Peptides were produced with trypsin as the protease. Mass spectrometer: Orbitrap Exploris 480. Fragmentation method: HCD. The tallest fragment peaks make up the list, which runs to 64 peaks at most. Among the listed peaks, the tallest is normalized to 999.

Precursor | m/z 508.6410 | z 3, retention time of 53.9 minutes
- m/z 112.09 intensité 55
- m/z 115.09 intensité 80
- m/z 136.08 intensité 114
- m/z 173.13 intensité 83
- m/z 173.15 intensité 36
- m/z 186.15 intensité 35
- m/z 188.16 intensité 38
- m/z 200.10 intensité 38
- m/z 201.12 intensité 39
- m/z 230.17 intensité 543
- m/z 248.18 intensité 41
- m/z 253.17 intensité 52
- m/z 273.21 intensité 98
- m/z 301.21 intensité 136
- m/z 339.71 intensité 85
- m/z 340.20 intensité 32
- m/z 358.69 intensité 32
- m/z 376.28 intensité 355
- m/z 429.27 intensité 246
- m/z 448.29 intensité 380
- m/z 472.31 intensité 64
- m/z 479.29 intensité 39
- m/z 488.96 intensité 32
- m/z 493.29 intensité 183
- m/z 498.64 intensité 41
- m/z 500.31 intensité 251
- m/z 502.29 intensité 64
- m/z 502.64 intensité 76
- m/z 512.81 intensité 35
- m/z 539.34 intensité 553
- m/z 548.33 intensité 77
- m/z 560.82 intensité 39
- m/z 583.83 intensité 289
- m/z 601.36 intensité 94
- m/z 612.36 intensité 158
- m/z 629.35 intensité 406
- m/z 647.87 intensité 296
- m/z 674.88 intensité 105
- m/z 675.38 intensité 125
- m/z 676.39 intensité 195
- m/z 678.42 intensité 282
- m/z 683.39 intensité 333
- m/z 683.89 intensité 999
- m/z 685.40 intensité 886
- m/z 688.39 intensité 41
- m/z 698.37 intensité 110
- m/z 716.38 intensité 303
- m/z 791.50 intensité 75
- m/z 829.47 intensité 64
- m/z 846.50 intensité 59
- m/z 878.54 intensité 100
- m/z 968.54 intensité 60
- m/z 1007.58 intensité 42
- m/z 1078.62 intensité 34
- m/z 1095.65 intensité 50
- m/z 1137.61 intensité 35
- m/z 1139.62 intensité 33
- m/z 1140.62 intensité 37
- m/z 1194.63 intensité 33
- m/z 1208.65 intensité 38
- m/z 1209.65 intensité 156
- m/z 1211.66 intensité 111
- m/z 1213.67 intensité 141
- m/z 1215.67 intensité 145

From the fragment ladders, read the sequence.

The precursor m/z of 508.6410 at charge 3+ translates to a neutral mass of 1522.901 Da.

y series, reading in from the C-terminus, initial value water plus a proton (19.018):
y1 376.28: +357.26 = K(+229.16)
y2 539.34: +163.06 = Y
y? 1095.65: +556.31 = a stretch of undetermined residues
MH+ exceeds the last y ion by 428.26, corresponding to possibly A + Q, after taking off the terminal +229.16 (order not shown)

Beginning at a proton (1.007), read the b ions from the N-terminus:
b1 301.21: +300.20 = A with the terminal +229.16
b2 429.27: +128.06 = Q
b3 500.31: +71.04 = A
b4 629.35: +129.04 = E
b5 716.38: +87.03 = S
b6 829.47: +113.09 = L/I
The last b ion falls 676.43 short of MH+ minus water, which corresponds to a stretch of undetermined residues

Between the cleavages of b 829.47 and y 539.34, by the precursor mass: 156.11 = R

The matching peptide is (+229.16)-AQAESLRYK(+229.16); 1522.887 Da is its calculated mass. The mass differences alone cannot distinguish L from I.

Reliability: confident
What each peak is: 539.34 y2; 230.17 cleaved tag; 629.35 b4; 448.29 y5^2; 376.28 y1; 716.38 b5; 678.42 y3-NH3; 500.31 b3; 429.27 b2; 493.29 b7^2; 612.36 y8^2; 301.21 b1; 136.08 imm Y; 698.37 b5-H2O; 878.54 y5-NH3; 273.21 a1; 601.36 a4; 339.71 y3-NH3^2; 173.13 int SL-CO; 548.33 y7^2; 502.64 p-H2O^3; 791.50 y4-NH3; 472.31 a3; 829.47 b6; 968.54 b7-NH3; 112.09 imm R-NH3; 1095.65 y7; 1007.58 y6-NH3; 688.39 a5; 201.12 int SL; 200.10 int QA; 512.81 y6^2; 1078.62 y7-NH3